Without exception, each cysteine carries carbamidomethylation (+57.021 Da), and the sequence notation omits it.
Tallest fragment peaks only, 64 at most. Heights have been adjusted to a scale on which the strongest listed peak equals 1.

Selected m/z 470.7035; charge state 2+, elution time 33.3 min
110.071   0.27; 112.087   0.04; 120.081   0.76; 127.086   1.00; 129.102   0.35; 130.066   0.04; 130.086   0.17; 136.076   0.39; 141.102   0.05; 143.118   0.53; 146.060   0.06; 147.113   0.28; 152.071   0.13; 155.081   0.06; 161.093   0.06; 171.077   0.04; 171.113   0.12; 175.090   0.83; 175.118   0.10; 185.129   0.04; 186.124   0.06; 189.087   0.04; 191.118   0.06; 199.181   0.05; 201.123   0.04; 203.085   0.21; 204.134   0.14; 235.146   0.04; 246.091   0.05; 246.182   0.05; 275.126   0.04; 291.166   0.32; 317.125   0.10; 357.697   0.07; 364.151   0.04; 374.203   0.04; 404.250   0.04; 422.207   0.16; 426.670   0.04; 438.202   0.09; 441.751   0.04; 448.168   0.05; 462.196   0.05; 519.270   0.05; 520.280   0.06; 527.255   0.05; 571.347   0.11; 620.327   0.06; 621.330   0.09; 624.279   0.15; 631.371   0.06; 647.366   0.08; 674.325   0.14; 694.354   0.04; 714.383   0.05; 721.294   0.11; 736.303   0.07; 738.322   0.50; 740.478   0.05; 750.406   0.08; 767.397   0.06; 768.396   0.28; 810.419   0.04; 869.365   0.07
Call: AMNWM[Oxidation]SGK (confidence 99%)
PTMs: oxidation on M5 | Chemical formula: C39H61N11O12S2 | Matched intensity: 40% | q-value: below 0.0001 | Precursor neutral mass: 939.392 Da
Fragment ions:
| m/z | ion |
|---|---|
| 147.113 | y1 |
| 204.134 | y2 |
| 291.166 | y3 |
| 438.202 | y4 |
| 624.279 | y5 |
| 738.322 | y6 |
| 869.365 | y7 |
| 203.085 | b2 |
| 317.125 | b3 |
| 129.102 | y1-H2O |
| 130.086 | y1-NH3 |
| 186.124 | y2-H2O |
| 374.203 | y4-CH4SO |
| 674.325 | y6-CH4SO |
| 721.294 | y6-NH3 |
| 426.670 | y7-NH3++ |
| 175.090 | a2 |
| 462.196 | precursor-NH3++ |
| 448.168 | internal-NWM[Oxidation] |

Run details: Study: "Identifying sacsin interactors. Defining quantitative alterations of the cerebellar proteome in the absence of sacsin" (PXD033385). The study's record names Homo sapiens and Mus musculus. Sample conditions: strain: C57BL/6; material: cerebellum; genotype: wild type; extract: whole tissue lysate (8 M urea); method: Orbitrap Exploris 480. Digested with trypsin. The experiment used HCD for fragmentation.